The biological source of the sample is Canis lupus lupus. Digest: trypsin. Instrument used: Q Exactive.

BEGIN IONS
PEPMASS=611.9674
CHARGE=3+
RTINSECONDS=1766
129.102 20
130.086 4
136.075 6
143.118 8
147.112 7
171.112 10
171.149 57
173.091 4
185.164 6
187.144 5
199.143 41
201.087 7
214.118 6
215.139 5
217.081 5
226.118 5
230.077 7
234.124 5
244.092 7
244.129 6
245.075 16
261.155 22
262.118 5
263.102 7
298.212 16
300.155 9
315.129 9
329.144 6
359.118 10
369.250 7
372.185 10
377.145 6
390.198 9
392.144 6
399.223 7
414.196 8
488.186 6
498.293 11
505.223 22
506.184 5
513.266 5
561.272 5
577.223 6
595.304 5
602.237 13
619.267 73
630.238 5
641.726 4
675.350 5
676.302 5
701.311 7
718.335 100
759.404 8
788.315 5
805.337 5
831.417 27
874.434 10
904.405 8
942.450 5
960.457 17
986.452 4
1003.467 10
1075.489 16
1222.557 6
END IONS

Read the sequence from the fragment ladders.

Since the precursor at m/z 611.9674 has charge 3+, its neutral mass is 1832.880 Da.

y series, read from the C-terminus, beginning at water plus a proton (19.018):
y1 147.112: +128.094 = K
y2 261.155: +114.043 = N
y3 390.198: +129.043 = E
y4 505.223: +115.025 = D
y5 619.267: +114.044 = N
y6 718.335: +99.068 = V
y7 831.417: +113.082 = L/I
y8 960.457: +129.040 = E
y9 1075.489: +115.032 = D
y10 1222.557: +147.068 = F
From the final y ion to the whole peptide (MH+): 611.33 = an open gap

b ions: N-terminus first, starting mass one proton (1.007):
b2 199.143: +198.136 = maybe V + V
b3 298.212: +99.069 = V
b4 369.250: +71.038 = A
b5 498.293: +129.043 = E
b7 759.404: +261.111 = a gap consistent with F + N
b8 874.434: +115.030 = D
b9 1003.467: +129.033 = E

Between the cleavages of b 498.293 and y 1222.557, by the precursor mass: 114.04 = N

Together the steps give <gap 198.136>VAENFDELVNDENK, with each open stretch written as its mass. L stands for leucine or isoleucine, which have the same mass.

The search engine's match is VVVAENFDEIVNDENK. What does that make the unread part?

198.136 Da is VV, whose residues add up to 198.137.
Total: 1832.879 Da calculated, 1832.880 Da from the precursor.

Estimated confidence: 99%
Fragment ions:
ion	m/z
y(1)-H2O	129.102
y(1)-NH3	130.086
int. VA-CO	143.118
y(1)	147.112
int. VA	171.112
a(2)	171.149
int. AE-CO	173.091
b(2)	199.143
int. AE	201.087
int. VN	214.118
int. DE-CO	217.081
int. ND	230.077
int. NF-CO	234.124
int. EN	244.092
y(2)-NH3	244.129
int. DE	245.075
y(2)	261.155
int. NF	262.118
int. FD	263.102
b(3)	298.212
int. VAE	300.155
int. AEN	315.129
int. VND	329.144
int. NDE	359.118
b(4)	369.250
y(3)-H2O	372.185
int. NFD	377.145
y(3)	390.198
int. FDE	392.144
int. VVAE	399.223
int. VAEN	414.196
b(5)	498.293
y(4)	505.223
int. ENFD	506.184
b(6)-NH3	595.304
y(5)-NH3	602.237
y(5)	619.267
y(6)-NH3	701.311
y(6)	718.335
b(7)	759.404
y(7)	831.417
b(8)	874.434
y(8)-H2O	942.450
y(8)	960.457
b(9)-NH3	986.452
b(9)	1003.467
y(9)	1075.489
y(10)	1222.557